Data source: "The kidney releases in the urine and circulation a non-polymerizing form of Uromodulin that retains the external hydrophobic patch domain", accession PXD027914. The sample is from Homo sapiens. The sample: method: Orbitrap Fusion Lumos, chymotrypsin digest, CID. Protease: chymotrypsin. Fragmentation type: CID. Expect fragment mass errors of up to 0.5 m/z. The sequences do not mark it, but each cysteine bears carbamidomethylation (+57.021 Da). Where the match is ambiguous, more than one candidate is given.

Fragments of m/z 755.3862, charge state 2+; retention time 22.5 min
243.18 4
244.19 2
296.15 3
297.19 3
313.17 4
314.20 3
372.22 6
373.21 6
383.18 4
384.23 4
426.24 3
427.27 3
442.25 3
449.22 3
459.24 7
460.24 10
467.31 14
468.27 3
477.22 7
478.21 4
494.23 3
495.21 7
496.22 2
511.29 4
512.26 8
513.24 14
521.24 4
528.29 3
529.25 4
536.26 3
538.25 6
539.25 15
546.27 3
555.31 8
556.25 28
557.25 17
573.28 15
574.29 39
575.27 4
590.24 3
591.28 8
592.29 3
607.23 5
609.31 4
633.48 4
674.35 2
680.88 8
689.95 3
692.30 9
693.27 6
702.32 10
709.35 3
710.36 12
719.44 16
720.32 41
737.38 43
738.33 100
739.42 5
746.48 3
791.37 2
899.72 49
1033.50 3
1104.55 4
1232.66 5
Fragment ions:
y_4	477.22
y_6	719.44
y_11 2+	633.48
b_7	791.37
b_9	1033.50
b_10	1104.55
b_11	1232.66
b_12 2+	680.88
y_4-NH3	460.24
y_6-NH3	702.32
prec-H2O 2+	746.48
First choice: LMSDKTDLEAKKM - 90%
Modifications: none
Calculated monoisotopic mass: 1508.7579 Da
Share of listed intensity explained: 11%
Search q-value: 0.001
Precursor neutral mass: 1508.758 Da
Cleavage: one end was not made by the enzyme